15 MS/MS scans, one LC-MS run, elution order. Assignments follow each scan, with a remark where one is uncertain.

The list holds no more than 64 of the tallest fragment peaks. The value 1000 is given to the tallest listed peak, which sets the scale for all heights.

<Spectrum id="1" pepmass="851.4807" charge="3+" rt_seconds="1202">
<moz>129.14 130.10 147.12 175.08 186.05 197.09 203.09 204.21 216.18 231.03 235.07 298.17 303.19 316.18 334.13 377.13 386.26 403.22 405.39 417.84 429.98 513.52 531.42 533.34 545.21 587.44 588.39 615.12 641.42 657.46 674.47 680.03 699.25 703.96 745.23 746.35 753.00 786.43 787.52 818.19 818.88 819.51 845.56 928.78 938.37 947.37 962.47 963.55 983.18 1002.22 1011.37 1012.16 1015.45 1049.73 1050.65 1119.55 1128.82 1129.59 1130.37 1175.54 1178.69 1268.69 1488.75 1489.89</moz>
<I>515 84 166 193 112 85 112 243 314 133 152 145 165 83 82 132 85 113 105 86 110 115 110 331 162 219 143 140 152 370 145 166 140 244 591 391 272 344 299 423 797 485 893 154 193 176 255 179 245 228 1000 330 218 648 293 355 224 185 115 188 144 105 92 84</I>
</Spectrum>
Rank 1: TTISKPHVAKPPEQLHSLPLTEK picked at isotope +1 90%
Molecular formula: C115H191N31O34; Cleavages seen: 9 of 22; Taxon: Mus musculus
Identified fragments: 129.14 -> y1-H2O, 147.12 -> y1, 175.08 -> a2, 203.09 -> b2, 298.17 -> b3-H2O, 316.18 -> b3, 377.13 -> y3, 403.22 -> b4, 531.42 -> b5, 587.44 -> y5, 674.47 -> y18+++, 745.23 -> y13++, 845.56 -> p-H2O+++, 962.47 -> y17++, 983.18 -> b18++, 1002.22 -> y18-H2O++, 1011.37 -> y18++, 1175.54 -> y21++, 1488.75 -> y13, 1489.89 -> y13 isotope

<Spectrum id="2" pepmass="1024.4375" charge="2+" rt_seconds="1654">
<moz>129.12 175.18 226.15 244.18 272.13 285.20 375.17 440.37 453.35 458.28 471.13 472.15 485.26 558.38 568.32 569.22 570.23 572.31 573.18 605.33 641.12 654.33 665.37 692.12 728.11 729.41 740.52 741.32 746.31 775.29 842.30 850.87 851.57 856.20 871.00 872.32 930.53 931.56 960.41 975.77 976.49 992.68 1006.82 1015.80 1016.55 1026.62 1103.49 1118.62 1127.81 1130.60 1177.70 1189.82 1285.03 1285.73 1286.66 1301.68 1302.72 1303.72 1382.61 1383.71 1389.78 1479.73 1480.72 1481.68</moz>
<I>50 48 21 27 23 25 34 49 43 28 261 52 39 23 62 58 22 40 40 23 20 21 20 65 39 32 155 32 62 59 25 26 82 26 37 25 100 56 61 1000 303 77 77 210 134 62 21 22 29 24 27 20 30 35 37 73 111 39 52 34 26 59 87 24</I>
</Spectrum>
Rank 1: KSEGS(ph)PPPEEPEVTECPR 80%; else KS(ph)EGSPPPEEPEVTECPR 15%
Too few site-determining ions to place the modification firmly.
Taxon: Mus musculus
Identified fragments (top candidate): 175.18 -> y1, 272.13 -> y2, 375.17 -> y3, 471.13 -> b5-H3PO4, 472.15 -> b5-H3PO4 isotope, 568.32 -> b6-H3PO4, 605.33 -> y5, 665.37 -> b7-H3PO4, 740.52 -> y13++, 746.31 -> b7-NH3, 842.30 -> b8-H2O, 930.53 -> y8, 931.56 -> y8 isotope, 960.41 -> y17++, 975.77 -> p-H3PO4++, 1015.80 -> p-H2O++, 1118.62 -> b10, 1285.73 -> y11, 1382.61 -> y12, 1383.71 -> y12 isotope, 1479.73 -> y13

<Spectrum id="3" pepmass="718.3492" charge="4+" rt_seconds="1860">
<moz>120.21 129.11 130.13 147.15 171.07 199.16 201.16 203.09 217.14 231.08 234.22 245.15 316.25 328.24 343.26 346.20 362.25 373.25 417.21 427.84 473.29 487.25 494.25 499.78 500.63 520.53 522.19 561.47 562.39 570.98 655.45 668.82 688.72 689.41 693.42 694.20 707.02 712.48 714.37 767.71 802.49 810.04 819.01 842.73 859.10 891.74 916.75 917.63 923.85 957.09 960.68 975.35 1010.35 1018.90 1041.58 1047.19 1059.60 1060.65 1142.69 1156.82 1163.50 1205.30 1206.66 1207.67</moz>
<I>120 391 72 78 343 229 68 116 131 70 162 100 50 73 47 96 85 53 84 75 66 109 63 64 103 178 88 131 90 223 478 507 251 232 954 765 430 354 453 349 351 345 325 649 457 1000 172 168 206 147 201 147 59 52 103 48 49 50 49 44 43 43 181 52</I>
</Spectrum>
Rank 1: TPFAEDQLHTVPERSPENS(ph)PPVKSK 55%; else TPFAEDQLHTVPERS(ph)PENSPPVKSK 30%
Too few site-determining ions to place the modification firmly.
Taxon: Mus musculus
Identified fragments (top candidate): 120.21 -> imm(F), 129.11 -> y1-H2O, 147.15 -> y1, 171.07 -> a2, 199.16 -> b2, 217.14 -> y2-NH3, 231.08 -> y4++, 234.22 -> y2, 346.20 -> b3, 362.25 -> y3, 417.21 -> b4, 520.53 -> b9++, 570.98 -> b10++, 655.45 -> y6, 668.82 -> b12++, 707.02 -> b19-H3PO4+++, 767.71 -> y13++ or y14-H3PO4++, 802.49 -> b14-H2O++, 810.04 -> y22-H3PO4+++, 819.01 -> y21+++, 842.73 -> y22+++, 891.74 -> y23+++, 916.75 -> y16++, 923.85 -> y24+++, 1041.58 -> y18++, 1059.60 -> b19-H3PO4++

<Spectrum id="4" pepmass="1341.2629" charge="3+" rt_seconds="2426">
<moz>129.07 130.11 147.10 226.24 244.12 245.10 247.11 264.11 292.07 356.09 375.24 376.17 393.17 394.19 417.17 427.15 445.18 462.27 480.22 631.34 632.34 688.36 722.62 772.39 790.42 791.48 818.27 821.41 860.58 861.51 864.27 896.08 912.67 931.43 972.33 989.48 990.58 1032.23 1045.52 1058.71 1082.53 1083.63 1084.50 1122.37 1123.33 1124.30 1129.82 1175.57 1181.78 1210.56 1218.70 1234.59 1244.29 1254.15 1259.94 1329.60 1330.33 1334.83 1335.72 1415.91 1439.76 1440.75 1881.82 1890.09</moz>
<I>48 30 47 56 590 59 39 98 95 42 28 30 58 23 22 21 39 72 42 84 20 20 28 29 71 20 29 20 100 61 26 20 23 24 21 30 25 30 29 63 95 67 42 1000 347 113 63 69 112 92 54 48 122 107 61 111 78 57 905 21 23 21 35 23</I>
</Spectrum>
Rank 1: QYTSPEEIDAQLQAEKQKANEEDEQEEGGDGASGDPK picked at isotope +1 45%; else QYTSPEEIDAQLQAEKQKAN(deam)EEDEQEEGGDGASGDPK 20%; else QYTSPEEIDAQLQAEKQKANEEDEQ(deam)EEGGDGASGDPK 10%; else other 25%
Identified fragments (top candidate): 129.07 -> y1-H2O, 147.10 -> y1, 226.24 -> y2-H2O, 244.12 -> y2, 264.11 -> a2, 292.07 -> b2, 375.24 -> b3-H2O, 376.17 -> b3-NH3, 393.17 -> b3, 462.27 -> b4-H2O, 480.22 -> b4, 631.34 -> y7, 632.34 -> y7 isotope, 818.27 -> b7-NH3, 860.58 -> y10, 861.51 -> y10 isotope, 931.43 -> b8-NH3, 972.33 -> y11-NH3, 989.48 -> y11, 1045.52 -> b9-H2O, 1210.56 -> y34+++, 1234.59 -> a11, 1244.29 -> y35+++ or b11-H2O, 1335.72 -> p-NH3+++

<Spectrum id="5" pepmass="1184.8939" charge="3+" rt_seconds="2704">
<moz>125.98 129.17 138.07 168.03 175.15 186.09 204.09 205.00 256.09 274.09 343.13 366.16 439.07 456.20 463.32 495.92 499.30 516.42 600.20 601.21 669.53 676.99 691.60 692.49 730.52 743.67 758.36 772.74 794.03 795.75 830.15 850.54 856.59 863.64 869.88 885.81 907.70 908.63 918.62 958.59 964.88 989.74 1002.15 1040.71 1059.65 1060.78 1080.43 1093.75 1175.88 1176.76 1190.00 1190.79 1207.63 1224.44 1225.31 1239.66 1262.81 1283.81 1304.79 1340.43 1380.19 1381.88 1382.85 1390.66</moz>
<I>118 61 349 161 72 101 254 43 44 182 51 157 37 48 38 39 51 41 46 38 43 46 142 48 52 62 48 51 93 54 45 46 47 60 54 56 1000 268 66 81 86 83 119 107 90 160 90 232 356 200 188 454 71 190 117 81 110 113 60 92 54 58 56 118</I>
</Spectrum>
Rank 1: GDTPASAGDTLSVPAPAVQHEDTIKTECPNTN(deam)EGK picked at isotope +1 25%; else GDTPASAGDTLSVPAPAVQHEDTIKTECPN(deam)TNEGK picked at isotope +1 20%; else GDTPASAGDTLSVPAPAVQHEDTIKTECPNTNEGK picked at isotope +2 10%; else other 45%
Either deamidation, or the instrument picked a heavier isotope.
Identified fragments (top candidate): 129.17 -> y1-H2O, 186.09 -> y2-H2O or b4++, 204.09 -> y2, 256.09 -> b3-H2O, 274.09 -> b3, 343.13 -> a4, 600.20 -> b7, 794.03 -> y22+++, 1093.75 -> y32+++, 1190.79 -> y22++, 1283.81 -> y24++, 1340.43 -> y25++ or b15, 1390.66 -> y26++

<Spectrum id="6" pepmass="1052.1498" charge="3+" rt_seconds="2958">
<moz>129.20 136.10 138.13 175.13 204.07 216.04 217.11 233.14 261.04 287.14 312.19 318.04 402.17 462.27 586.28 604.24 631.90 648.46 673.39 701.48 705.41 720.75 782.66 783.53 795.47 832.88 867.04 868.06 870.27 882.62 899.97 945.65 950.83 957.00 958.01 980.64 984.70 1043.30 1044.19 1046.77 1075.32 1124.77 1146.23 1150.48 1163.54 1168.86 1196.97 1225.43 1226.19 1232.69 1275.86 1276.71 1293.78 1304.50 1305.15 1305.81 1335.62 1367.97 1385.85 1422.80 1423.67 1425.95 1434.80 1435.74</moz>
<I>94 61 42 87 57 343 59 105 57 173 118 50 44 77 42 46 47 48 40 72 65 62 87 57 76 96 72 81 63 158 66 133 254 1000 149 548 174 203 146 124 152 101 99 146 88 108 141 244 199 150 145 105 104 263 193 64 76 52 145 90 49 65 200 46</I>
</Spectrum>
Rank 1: SQAPYGTGGSVSAAEQ(deam)VHEEGNDSSFVSLSR 55%; else SQAPYGTGGSVSAAEQVHEEGNDSSFVSLSR picked at isotope +1 15%; else SQAPYGTGGSVSAAEQVHEEGN(deam)DSSFVSLSR 15%; else other 15%
Taxon: Mus musculus
Identified fragments (top candidate): 136.10 -> imm(Y), 175.13 -> y1, 216.04 -> b2, 287.14 -> b3, 462.27 -> y4, 586.28 -> b6-H2O, 604.24 -> b6, 673.39 -> b15-H2O++, 705.41 -> b7, 782.66 -> y14++, 795.47 -> y7, 870.27 -> y26+++, 882.62 -> y8, 957.00 -> y28+++, 980.64 -> y29+++, 1150.48 -> y11-H2O, 1163.54 -> b13, 1168.86 -> y22++ or y11, 1196.97 -> y23++, 1225.43 -> y24++, 1304.50 -> y26++, 1425.95 -> y28-H2O++, 1434.80 -> y28++

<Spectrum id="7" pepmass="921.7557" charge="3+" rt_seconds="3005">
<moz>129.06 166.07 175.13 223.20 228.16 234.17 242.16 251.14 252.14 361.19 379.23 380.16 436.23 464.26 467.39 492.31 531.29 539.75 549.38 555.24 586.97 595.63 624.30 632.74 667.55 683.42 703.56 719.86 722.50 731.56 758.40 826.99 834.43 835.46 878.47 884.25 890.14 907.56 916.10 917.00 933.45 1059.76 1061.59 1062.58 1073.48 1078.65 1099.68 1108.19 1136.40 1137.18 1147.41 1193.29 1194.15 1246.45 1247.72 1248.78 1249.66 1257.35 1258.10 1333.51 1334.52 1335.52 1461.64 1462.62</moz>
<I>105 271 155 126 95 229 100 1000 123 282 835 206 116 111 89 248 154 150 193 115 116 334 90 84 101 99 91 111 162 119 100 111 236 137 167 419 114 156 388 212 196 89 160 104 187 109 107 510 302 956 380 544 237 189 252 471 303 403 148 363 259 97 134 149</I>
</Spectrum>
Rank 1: IHQIGPGMVQQIQSVCM(ox)E(-h2o)CQGHGER 85%; else other 15%
Molecular formula: C113H183N37O36S4; Cleavages seen: 18 of 24; Taxon: Mus musculus
Identified fragments: 175.13 -> y1, 223.20 -> a2, 251.14 -> b2, 361.19 -> y3, 379.23 -> b3, 380.16 -> b3 isotope, 464.26 -> a4, 467.39 -> b9++, 492.31 -> b4, 531.29 -> b5-H2O or b10++, 549.38 -> b5, 555.24 -> y5, 595.63 -> b11++, 667.55 -> y12++, 683.42 -> y6, 722.50 -> y13-H2O++, 731.56 -> y13++, 834.43 -> b8, 835.46 -> b8 isotope, 884.25 -> y24+++, 933.45 -> b9, 1059.76 -> y19++, 1061.59 -> b10, 1062.58 -> b10 isotope, 1108.19 -> y20++, 1136.40 -> y21++, 1147.41 -> y10, 1193.29 -> y22++, 1246.45 -> y11, 1257.35 -> y23++, 1333.51 -> y12, 1334.52 -> y12 isotope, 1461.64 -> y13, 1462.62 -> y13 isotope

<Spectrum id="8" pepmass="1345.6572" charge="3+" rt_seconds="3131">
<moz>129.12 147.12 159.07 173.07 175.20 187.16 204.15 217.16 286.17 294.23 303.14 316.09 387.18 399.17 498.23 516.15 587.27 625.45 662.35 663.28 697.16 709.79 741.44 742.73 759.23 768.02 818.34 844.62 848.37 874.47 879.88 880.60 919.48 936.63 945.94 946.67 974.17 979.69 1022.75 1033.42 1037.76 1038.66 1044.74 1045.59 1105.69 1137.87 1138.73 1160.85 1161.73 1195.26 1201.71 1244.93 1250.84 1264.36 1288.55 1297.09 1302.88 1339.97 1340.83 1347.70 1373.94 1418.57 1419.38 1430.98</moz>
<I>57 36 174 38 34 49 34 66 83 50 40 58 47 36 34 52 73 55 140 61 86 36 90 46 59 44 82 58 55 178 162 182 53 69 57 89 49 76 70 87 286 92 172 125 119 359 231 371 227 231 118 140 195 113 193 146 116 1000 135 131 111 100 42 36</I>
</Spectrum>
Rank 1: TALFENDKNAAIENDSVKPTRPSSNAIEFPDANCAGVK picked at isotope +1 30%; else other 70%
Identified fragments: 129.12 -> y1-H2O, 147.12 -> y1, 173.07 -> b2, 286.17 -> b3, 303.14 -> y3, 662.35 -> y7, 663.28 -> y7 isotope, 768.02 -> y22+++, 874.47 -> y9, 919.48 -> b8, 1033.42 -> b9, 1037.76 -> y20++, 1201.71 -> y34+++, 1288.55 -> b12, 1373.94 -> y26++

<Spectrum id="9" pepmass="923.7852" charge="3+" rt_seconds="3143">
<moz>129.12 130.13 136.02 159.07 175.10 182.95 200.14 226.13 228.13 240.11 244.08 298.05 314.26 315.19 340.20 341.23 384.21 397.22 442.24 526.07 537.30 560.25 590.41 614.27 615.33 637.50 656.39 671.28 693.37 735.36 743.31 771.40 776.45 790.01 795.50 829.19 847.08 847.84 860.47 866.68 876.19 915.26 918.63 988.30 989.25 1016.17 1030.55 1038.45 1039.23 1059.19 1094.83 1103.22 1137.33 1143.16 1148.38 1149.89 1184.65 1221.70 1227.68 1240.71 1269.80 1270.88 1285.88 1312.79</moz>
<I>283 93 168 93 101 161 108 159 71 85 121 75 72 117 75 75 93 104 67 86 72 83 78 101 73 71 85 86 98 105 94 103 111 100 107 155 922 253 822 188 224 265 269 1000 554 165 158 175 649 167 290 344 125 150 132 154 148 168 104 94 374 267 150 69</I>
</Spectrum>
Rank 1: AQDSYQTPQN(deam)PSIVPRPSELYYSK 20%; else AQDSYQTPQ(deam)NPSIVPRPSELYYSK 5%; else other 75%
Too few site-determining ions to place the modification firmly.
Identified fragments (top candidate): 129.12 -> y1-H2O, 136.02 -> imm(Y), 200.14 -> b2, 298.05 -> b3-NH3, 315.19 -> b3, 384.21 -> b4-H2O, 397.22 -> y3, 537.30 -> a5, 560.25 -> y4, 656.39 -> y5-NH3, 693.37 -> b6, 776.45 -> b7-H2O, 876.19 -> y15++, 988.30 -> y17++, 1039.23 -> y18++, 1103.22 -> y19++, 1184.65 -> y20++, 1221.70 -> y10-H2O, 1285.88 -> y22++

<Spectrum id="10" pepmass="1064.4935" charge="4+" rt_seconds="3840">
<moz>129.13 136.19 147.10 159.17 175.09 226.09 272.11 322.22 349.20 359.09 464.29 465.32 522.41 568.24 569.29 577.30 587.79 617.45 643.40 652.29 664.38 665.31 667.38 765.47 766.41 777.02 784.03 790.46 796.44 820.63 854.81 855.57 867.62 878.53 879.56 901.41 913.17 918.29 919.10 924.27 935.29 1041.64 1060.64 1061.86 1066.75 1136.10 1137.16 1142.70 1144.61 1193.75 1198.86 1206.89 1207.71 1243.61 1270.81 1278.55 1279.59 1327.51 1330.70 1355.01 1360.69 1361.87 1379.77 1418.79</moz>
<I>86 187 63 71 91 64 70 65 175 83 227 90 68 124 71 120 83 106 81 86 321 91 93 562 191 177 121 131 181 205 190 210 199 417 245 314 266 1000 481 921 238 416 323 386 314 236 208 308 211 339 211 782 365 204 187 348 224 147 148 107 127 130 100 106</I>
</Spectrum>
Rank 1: KSTS(ph)PETKHSEFLSIAGTTTSDYSTTSSTTYLTSLDSSR 55%; else KS(ph)TSPETKHSEFLSIAGTTTSDYSTTSSTTYLTSLDSSR 10%; else KSTSPETKHS(ph)EFLSIAGTTTSDYSTTSSTTYLTSLDSSR 10%; else other 25%
Too few site-determining ions to place the modification firmly.
Identified fragments (top candidate): 136.19 -> imm(Y), 159.17 -> b3++, 175.09 -> y1 or y3++, 349.20 -> y3, 464.29 -> y4, 465.32 -> y4 isotope, 577.30 -> y5, 664.38 -> y6, 665.31 -> y6 isotope, 765.47 -> y7, 766.41 -> y7 isotope, 777.02 -> b13++, 796.44 -> b22+++, 820.63 -> b14++, 878.53 -> y8, 879.56 -> y8 isotope, 1041.64 -> y9, 1136.10 -> b21++, 1142.70 -> y10, 1144.61 -> b22-H3PO4++, 1193.75 -> b22++, 1243.61 -> y11, 1330.70 -> y12

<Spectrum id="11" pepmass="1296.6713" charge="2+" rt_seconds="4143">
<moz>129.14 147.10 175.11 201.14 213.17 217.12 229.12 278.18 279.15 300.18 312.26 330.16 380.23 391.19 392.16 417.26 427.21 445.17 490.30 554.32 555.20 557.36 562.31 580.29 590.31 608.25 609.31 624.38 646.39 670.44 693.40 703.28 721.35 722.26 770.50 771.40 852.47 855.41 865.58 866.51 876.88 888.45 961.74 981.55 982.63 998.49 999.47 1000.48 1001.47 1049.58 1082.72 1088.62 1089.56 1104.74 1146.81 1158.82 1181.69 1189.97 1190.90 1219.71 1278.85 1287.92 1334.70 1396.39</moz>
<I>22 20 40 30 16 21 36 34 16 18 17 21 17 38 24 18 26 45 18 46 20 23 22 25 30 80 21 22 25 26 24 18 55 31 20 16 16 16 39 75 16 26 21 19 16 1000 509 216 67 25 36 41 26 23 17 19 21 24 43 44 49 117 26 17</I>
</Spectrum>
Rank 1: VLSEQLSQQTELFAEIERNQTK picked at isotope +1 90%
Molecular formula: C111H183N31O40; Cleavages seen: 8 of 21; Taxon: Mus musculus
Identified fragments: 129.14 -> y1-H2O, 147.10 -> y1, 213.17 -> b2, 490.30 -> y4, 557.36 -> b5, 646.39 -> y5, 670.44 -> b6, 888.45 -> y7, 961.74 -> y16++, 1088.62 -> y9, 1089.56 -> y9 isotope

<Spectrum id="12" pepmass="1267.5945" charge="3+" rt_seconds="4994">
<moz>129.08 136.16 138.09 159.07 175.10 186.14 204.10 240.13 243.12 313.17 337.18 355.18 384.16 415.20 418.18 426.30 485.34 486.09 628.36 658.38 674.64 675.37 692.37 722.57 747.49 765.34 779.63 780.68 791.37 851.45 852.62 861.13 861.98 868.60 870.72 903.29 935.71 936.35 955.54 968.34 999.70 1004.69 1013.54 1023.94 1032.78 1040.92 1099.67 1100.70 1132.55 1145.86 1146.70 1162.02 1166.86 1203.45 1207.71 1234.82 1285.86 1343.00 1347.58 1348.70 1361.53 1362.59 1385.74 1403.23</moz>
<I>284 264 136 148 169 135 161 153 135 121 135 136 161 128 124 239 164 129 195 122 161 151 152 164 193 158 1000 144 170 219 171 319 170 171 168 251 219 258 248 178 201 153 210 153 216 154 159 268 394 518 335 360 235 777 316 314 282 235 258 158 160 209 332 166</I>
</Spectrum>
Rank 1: SSEEQNLESLITFKEESQYPLGGPEAEDQM(ox)LER picked at isotope +1 65%; else other 35%
Identified fragments: 136.16 -> imm(Y), 175.10 -> y1 or b2, 415.20 -> b4-H2O, 675.37 -> b6 or y5-NH3, 692.37 -> y5, 779.63 -> y14++, 861.13 -> y15++, 868.60 -> b15++, 936.35 -> y7, 1040.92 -> b18++, 1162.02 -> y20++, 1234.82 -> y21++, 1285.86 -> y22++, 1347.58 -> y12, 1348.70 -> y12 isotope

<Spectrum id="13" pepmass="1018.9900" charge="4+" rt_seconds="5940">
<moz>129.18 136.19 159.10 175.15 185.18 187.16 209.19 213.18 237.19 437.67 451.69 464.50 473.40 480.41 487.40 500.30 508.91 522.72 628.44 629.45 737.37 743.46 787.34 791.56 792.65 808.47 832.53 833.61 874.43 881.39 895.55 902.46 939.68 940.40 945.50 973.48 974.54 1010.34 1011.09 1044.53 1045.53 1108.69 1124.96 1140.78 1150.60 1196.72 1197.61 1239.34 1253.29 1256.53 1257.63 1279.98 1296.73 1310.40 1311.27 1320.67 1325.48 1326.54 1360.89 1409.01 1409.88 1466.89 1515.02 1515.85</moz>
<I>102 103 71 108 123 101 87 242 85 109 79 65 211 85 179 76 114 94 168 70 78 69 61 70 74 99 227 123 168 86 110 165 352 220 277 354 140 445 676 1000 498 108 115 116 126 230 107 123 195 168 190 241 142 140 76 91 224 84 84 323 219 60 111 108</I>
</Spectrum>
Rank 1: VSDGREEEAAPDPTLLCQSSMQAVM(ox)LIHQ(-nh3)QLCLSFAR 10%; else VSDGREEEAAPDPTLLCQSSMQAVM(ox)LIHQQ(-nh3)LCLSFAR 10%; else VSDGREEEAAPDPTLLCQSSMQ(-nh3)AVM(ox)LIHQQLCLSFAR 10%; else VSDGREEEAAPDPTLLCQ(-nh3)SSMQAVM(ox)LIHQQLCLSFAR 5%; else other 65%
Too few site-determining ions to place the modification firmly.
Identified fragments (top candidate): 159.10 -> a2, 175.15 -> y1, 187.16 -> b2, 451.69 -> b8++, 480.41 -> y4, 487.40 -> b9++ or a5, 522.72 -> b10++, 791.56 -> y7-H2O, 902.46 -> b8, 945.50 -> a9, 973.48 -> b9, 974.54 -> b9 isotope, 1044.53 -> b10, 1045.53 -> b10 isotope, 1256.53 -> b12, 1310.40 -> y23++, 1360.89 -> y24++, 1409.01 -> y25++, 1466.89 -> y26++

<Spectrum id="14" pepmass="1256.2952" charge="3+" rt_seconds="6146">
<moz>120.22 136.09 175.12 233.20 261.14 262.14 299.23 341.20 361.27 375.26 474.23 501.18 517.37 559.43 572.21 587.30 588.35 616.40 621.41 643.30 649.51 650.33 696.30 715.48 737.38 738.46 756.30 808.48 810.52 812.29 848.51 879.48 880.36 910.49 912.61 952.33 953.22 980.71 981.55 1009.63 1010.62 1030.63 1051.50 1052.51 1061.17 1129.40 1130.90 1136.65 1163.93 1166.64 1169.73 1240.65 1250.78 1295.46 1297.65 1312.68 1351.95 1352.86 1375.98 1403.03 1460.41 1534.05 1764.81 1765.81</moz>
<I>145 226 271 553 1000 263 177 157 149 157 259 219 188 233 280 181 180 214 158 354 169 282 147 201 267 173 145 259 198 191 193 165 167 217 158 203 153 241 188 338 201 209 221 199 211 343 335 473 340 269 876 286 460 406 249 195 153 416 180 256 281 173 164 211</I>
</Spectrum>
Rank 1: LFVGGLNFNTDEQ(deam)ALEDHFSSFGPISEVVVVKDR 35%; else LFVGGLNFNTDEQALEDHFSSFGPISEVVVVKDR picked at isotope +1 10%; else other 55%
Either deamidation, or the instrument picked a heavier isotope.
Identified fragments (top candidate): 175.12 -> y1, 233.20 -> a2, 261.14 -> b2, 474.23 -> b5, 517.37 -> y4, 572.21 -> y10++, 587.30 -> b6, 616.40 -> y5, 649.51 -> y12++, 715.48 -> y6, 848.51 -> b8, 952.33 -> y17++, 1009.63 -> y18++, 1030.63 -> y9, 1061.17 -> y28+++, 1130.90 -> y20++, 1136.65 -> y31+++, 1169.73 -> y32+++, 1240.65 -> y11, 1295.46 -> y23++, 1297.65 -> y12, 1312.68 -> b24++, 1352.86 -> y24++, 1403.03 -> y25++, 1460.41 -> y26++, 1534.05 -> y27++, 1765.81 -> y16

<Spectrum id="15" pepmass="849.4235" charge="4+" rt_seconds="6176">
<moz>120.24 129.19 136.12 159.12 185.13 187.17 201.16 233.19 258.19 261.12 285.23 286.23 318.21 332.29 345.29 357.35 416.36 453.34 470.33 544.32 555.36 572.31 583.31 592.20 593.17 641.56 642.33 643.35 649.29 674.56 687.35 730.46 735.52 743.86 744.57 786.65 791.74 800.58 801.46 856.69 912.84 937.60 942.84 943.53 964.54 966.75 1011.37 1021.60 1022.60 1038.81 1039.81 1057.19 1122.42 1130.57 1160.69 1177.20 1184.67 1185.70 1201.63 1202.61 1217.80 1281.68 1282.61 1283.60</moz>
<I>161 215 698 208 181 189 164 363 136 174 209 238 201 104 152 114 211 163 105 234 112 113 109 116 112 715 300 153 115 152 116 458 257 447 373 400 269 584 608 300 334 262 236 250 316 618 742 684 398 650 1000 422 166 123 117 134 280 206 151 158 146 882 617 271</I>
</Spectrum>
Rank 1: NGLGQLGFHVNYEGIVADVEPYGYAWQAGLR picked at isotope +1 99%
Molecular formula: C156H225N41O45; Cleavages seen: 14 of 30; Taxon: Mus musculus
Identified fragments: 120.24 -> imm(F), 136.12 -> imm(Y), 159.12 -> imm(W), 285.23 -> b3, 345.29 -> y3, 416.36 -> y4, 453.34 -> b5-NH3, 470.33 -> b5, 544.32 -> y5, 555.36 -> a6, 583.31 -> b6, 641.56 -> y11++, 730.46 -> y6, 743.86 -> b14++, 800.58 -> b15++, 801.46 -> y7, 964.54 -> y8, 1021.60 -> y9, 1022.60 -> y9 isotope, 1057.19 -> b20++, 1177.20 -> y21-H2O++, 1184.67 -> y10, 1185.70 -> y10 isotope, 1281.68 -> y11, 1282.61 -> y11 isotope

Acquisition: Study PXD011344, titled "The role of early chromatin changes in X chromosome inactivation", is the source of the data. Taxon: Mus musculus. The sample: strain: TX1072 female embryonic stem cell line or derived clone; material: embryonic stem cell nuclear extract; extract: anti-FLAG immunoprecipitation, on-bead digest. Digestion protease: trypsin. These are HCD spectra acquired on Orbitrap Fusion. Fragment masses are of low resolution, good to about 0.5 m/z.